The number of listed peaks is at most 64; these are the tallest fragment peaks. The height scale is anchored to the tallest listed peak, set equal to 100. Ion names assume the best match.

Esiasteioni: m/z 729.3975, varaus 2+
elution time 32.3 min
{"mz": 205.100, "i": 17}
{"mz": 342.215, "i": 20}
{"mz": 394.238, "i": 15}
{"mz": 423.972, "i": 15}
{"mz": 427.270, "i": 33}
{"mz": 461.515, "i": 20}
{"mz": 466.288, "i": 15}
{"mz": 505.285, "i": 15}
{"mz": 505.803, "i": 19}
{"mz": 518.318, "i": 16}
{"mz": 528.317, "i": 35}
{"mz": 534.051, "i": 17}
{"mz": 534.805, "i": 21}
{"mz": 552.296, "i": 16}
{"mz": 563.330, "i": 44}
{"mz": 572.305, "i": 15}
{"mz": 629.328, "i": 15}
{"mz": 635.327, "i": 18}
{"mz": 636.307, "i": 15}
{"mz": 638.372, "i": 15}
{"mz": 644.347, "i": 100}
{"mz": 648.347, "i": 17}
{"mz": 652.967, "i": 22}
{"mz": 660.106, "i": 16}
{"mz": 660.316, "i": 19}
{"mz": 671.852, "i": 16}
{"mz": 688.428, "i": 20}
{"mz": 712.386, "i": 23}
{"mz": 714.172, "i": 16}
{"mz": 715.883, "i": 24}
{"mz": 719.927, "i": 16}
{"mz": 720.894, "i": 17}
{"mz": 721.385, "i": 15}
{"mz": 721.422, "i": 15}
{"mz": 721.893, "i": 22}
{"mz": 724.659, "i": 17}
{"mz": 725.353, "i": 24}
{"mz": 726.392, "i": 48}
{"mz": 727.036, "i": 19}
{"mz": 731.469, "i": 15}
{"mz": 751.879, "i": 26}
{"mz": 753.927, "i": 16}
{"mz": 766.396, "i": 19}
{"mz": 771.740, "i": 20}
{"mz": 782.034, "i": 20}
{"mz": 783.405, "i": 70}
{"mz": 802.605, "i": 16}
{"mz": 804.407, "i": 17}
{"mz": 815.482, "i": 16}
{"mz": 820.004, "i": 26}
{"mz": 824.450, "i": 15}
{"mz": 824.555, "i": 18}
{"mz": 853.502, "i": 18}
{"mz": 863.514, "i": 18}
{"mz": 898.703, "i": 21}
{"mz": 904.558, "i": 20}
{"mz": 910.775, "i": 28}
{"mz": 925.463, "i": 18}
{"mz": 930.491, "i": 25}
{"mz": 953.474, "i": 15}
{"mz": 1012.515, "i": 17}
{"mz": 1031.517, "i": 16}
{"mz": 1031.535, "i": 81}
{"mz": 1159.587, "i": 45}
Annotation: 427.27 -> b4, 528.32 -> b5, 563.33 -> y5, 644.35 -> y11++, 720.89 -> p-NH3++, 726.39 -> y6, 766.40 -> y7-NH3, 783.41 -> y7, 930.49 -> y8, 1031.54 -> y9, 1159.59 -> y10
Best hit: GIKQTFGYGARLF
Probability correct: 99%
Molecular formula: C69H104N18O17; Calculated mass: 1456.7827 Da; Mass error: -1.5 ppm; Share of listed intensity explained: 35%; Bond coverage: 7 of 12; From protein: Activator of 90 kDa heat shock protein ATPase homolog 1 (Ahsa1, Q8BK64); Species: Mus musculus

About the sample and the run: organism=Mus musculus. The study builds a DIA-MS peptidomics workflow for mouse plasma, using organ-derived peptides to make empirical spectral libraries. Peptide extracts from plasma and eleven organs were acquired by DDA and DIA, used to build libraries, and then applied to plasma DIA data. Experimental condition: material: liver; extract: endogenous peptide extract. A protease was not used on the sample before the peptides were measured. MS used: timsTOF HT.